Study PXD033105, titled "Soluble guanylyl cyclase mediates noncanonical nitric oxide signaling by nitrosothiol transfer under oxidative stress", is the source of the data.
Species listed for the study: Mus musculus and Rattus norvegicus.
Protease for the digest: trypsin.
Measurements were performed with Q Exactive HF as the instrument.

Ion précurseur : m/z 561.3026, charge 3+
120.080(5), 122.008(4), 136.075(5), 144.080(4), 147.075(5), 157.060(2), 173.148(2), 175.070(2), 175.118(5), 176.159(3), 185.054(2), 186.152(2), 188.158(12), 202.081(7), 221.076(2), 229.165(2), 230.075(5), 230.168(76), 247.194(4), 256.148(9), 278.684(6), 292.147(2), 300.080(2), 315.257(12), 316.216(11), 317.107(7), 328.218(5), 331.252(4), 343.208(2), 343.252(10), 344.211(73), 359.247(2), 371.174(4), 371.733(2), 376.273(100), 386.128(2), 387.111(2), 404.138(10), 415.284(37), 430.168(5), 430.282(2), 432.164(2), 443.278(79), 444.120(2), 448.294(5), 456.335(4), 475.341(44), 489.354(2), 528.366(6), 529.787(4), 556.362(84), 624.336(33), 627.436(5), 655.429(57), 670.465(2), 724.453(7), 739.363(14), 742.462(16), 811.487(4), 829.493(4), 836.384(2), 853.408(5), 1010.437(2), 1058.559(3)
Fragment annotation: 376.273 y1 | 475.341 y2 | 624.336 y3 | 739.363 y4 | 853.408 y5 | 344.211 b1 | 443.278 b2 | 556.362 b3 | 655.429 b4 | 742.462 b5 | 829.493 b6 | 1058.559 b8 | 359.247 y1-NH3 | 836.384 y5-NH3 | 1010.437 y7-NH3 | 724.453 b5-H2O | 811.487 b6-H2O | 316.216 a1 | 415.284 a2 | 528.366 a3 | 627.436 a4 | 147.075 int SS-CO | 157.060 int SS-H2O | 175.070 int SS | 202.081 int SN | 230.075 int ND | 317.107 int SND | 404.138 int SSND | 230.168 tag ion
Top candidate: (tmt)-NVLVSSNDC(mmts)VK(tmt)
ID confidence: almost certain, 99%
Molecular formula: C65[13C]8H126N16[15N]2O22S2 | Theoretical neutral mass: 1680.8945 Da | Precursor mass error: -5.0 ppm | Matched intensity: 84% | Backbone bonds with an ion: 10 of 10 | Measured neutral mass: 1680.886 Da